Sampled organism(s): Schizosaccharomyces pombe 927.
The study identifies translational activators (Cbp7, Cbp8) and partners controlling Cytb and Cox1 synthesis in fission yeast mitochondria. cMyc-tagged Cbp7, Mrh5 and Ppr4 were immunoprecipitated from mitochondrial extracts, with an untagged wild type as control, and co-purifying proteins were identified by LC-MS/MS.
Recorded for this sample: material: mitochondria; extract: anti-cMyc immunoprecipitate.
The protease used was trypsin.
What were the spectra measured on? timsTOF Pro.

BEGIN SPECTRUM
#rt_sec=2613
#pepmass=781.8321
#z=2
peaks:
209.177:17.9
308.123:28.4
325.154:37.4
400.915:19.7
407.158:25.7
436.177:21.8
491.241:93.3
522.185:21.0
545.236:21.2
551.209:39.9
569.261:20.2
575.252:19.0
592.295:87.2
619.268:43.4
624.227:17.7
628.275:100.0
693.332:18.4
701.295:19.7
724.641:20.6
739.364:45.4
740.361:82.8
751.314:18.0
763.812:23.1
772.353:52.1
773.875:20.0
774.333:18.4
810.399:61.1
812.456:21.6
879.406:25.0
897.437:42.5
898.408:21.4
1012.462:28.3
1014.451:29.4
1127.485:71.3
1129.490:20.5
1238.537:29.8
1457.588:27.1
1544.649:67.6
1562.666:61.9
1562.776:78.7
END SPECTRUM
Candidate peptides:
- SGYQDDSAFTNTEK [confident, 99%]
Modified residues: none
Molecular formula: C65H95N17O28
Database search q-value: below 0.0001
Source protein: Mechanosensitive ion channel protein Msy2 (msy2, O14050)
Location: 12-25
Residues whose order the peaks leave open: S1-Y3, N11-K14
Ions assigned: y11^2+ 628.28 | y4 491.24 | y5 592.30 | y10 1127.49 | prec 1562.67 | y7 810.40 | y6 739.36 | y11-H2O^2+ 619.27 | y8 897.44 | b5 551.21 | y11-NH3 1238.54 | b3 308.12 | y9 1012.46 | YQD internal 407.16 | y8-H2O 879.41 | b4 436.18 | YQDD internal 522.19 | y12-NH3^2+ 701.30